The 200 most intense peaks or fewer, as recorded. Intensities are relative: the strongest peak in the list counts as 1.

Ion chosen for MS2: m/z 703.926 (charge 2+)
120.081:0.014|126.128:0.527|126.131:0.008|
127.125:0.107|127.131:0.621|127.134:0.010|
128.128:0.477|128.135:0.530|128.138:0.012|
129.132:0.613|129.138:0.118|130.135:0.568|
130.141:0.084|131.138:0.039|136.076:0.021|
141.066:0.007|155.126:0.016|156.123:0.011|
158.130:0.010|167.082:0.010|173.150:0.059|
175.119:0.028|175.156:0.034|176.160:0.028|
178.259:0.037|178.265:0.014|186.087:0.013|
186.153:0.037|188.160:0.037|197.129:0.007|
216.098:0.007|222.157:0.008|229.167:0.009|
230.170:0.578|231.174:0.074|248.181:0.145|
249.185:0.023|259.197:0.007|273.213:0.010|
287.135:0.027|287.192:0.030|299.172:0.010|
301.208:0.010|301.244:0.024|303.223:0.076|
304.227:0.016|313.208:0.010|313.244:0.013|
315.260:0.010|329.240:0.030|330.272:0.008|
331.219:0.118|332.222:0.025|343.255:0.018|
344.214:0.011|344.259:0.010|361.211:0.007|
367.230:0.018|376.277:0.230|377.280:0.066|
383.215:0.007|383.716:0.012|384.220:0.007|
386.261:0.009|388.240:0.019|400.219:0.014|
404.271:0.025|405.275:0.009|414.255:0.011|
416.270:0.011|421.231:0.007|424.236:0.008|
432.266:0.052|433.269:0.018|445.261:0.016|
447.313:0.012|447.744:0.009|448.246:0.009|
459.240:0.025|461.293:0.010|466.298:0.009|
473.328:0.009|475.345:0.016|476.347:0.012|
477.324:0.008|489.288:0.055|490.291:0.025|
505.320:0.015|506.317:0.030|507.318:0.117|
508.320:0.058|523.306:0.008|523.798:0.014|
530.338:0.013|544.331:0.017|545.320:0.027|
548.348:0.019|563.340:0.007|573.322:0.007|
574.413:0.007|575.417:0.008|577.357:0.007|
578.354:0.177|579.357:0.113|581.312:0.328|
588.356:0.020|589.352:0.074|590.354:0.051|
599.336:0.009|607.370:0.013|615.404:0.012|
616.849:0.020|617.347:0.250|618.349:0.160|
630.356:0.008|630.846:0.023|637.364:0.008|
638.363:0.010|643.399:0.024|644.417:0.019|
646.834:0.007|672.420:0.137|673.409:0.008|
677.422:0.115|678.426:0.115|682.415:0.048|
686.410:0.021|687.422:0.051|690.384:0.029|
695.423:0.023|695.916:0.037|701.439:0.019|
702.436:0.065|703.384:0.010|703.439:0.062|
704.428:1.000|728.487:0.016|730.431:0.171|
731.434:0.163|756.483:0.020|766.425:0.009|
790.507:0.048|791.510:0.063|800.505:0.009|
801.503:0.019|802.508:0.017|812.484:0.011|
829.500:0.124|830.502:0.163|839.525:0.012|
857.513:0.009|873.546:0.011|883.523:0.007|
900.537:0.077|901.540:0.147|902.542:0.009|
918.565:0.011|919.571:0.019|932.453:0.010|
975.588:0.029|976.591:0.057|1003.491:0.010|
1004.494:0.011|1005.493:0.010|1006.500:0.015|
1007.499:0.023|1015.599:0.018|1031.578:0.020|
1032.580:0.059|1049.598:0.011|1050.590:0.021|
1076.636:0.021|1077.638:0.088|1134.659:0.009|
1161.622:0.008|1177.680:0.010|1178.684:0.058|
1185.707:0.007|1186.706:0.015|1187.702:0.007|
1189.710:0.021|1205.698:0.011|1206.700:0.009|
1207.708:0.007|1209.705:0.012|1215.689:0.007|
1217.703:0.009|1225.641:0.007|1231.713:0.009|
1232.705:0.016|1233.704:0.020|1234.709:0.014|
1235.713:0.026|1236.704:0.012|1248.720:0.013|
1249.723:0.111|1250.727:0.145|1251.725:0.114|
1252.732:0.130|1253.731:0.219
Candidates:
  [TMT6plex]-TTGQIVAMK[TMT6plex] - 99%
Modified residues: a TMT 6/10/11-plex tag on the N-terminus and a TMT 6/10/11-plex tag on K9; Explained intensity: 59%; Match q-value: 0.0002; Precursor neutral mass: 1405.837 Da
What each peak is:
127.131: reporter ion
129.132: reporter ion
230.170: intact tag
130.135: reporter ion
128.135: reporter ion
126.128: reporter ion
128.128: reporter ion
617.347: b4
376.277: y1
578.354: y3
730.431: b5
731.434: b5 iso1
618.349: b4 iso1
901.540: y6-17
829.500: b6
129.138: reporter ion
331.219: b1
507.318: y2
677.422: y4
579.357: y3 iso1
127.125: reporter ion
130.141: reporter ion
900.537: b7
303.223: a1
231.174: intact tag iso1
589.352: a4
377.280: y1 iso1
702.436: a5
508.320: y2 iso1
489.288: b3
432.266: b2
590.354: a4 iso1
790.507: y5
131.138: reporter ion
975.588: y7
287.135: TGQ internal
404.271: a2
332.222: b1 iso1
490.291: b3 iso1
1076.636: y8
1031.578: b8
801.503: a6
433.269: b2 iso1
802.508: a6 iso1
304.227: a1 iso1
400.219: TGQI internal
128.138: reporter ion
918.565: y6
414.255: b2-18
299.172: GQI internal
127.134: reporter ion
461.293: a3
902.542: y6-17 iso1
599.336: b4-18
405.275: a2 iso1
126.131: reporter ion

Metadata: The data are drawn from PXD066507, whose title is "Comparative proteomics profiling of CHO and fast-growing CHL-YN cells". The biological source of the sample is Cricetulus griseus. Conditions of this sample: tmt channels: CHO-K1-IgG cells, CHL-YN-IgG cells, lung tissue (triplicates); fraction: 12. Proteins were proteolysed with trypsin. Fragmentation was carried out by HCD, with Orbitrap Fusion Lumos as the instrument.